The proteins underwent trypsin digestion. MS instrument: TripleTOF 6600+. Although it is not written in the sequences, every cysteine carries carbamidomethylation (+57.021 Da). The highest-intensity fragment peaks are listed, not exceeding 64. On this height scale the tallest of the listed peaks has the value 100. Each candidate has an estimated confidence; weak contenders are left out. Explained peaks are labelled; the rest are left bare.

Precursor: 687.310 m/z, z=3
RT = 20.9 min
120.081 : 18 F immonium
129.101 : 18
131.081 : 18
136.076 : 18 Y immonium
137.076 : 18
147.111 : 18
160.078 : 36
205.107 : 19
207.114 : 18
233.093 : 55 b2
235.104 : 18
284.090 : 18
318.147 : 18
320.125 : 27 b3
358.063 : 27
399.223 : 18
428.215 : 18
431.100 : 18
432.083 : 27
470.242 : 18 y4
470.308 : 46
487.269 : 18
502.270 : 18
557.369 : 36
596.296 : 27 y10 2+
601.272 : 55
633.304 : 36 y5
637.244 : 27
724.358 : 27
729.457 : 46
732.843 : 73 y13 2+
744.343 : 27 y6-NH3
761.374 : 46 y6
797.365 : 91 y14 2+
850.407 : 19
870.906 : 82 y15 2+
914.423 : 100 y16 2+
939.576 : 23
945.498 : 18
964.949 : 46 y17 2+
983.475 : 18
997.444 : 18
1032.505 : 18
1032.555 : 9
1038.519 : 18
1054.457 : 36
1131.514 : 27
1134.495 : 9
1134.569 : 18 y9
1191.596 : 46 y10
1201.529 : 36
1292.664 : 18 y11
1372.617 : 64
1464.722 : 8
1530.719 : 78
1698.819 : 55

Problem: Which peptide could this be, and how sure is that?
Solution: MTSFEGDTGPYLQYAHSR, 99%

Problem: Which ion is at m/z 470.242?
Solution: For m/z 470.242, the assignment is y4: the last 4 residues (AHSR), charge 1+.

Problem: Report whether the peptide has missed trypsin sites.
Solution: Zero missed sites.

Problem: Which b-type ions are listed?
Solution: b2 and b3.

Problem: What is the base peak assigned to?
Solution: Identity of m/z 914.423: y16 2+ - the last 16 residues (SFEGDTGPYLQYAHSR), charge 2+.